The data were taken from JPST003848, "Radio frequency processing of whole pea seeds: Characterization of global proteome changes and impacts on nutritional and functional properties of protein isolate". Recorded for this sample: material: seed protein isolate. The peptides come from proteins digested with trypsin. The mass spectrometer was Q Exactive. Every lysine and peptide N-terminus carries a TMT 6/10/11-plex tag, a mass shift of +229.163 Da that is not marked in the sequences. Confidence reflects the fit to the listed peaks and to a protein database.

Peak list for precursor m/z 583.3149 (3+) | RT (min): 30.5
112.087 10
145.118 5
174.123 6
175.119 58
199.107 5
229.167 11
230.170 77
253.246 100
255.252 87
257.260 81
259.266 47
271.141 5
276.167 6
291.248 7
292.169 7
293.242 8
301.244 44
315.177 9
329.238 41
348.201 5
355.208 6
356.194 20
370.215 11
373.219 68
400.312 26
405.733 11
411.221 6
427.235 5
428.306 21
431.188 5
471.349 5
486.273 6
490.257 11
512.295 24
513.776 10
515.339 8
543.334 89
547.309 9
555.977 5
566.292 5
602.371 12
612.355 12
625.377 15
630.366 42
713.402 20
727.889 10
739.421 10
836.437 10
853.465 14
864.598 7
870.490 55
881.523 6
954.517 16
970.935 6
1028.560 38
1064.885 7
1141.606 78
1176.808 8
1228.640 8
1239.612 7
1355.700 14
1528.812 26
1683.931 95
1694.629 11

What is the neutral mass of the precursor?
Result 1746.923 Da; calc: (m/z − 1.00728) × 3.

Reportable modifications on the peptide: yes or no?
Yes; oxidation on M5.

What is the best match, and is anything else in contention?
VVDSM[Oxidation]TNNLRPTR
Match probability: 0.99

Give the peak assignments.
y1: 175.119
y2: 276.167
y3: 373.219
y7: 870.490
y8^2: 486.273
b1: 329.238
b2: 428.306
b3: 543.334
b4: 630.366
y3-18: 355.208
y3-17: 356.194
y4-17: 512.295
y5-17: 625.377
y6-17: 739.421
y6-17^2: 370.215
y7-17: 853.465
y7-17^2: 427.235
y8-17: 954.517
y10-64: 1141.606
y12-64: 1355.700
b4-18: 612.355
b5-64: 713.402
b11-18^2: 727.889
a1: 301.244
a2: 400.312
a3: 515.339
a4: 602.371
PT internal: 199.107
Imm-R-17: 112.087
whole tag: 230.170

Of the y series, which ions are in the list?
y1, y2, y3, y7 and y8.

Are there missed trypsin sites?
No site was missed.

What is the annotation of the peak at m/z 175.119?
The signal at m/z 175.119 corresponds to y1, namely the last residue (R), charge 1+.

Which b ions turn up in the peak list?
b1, b2, b3 and b4.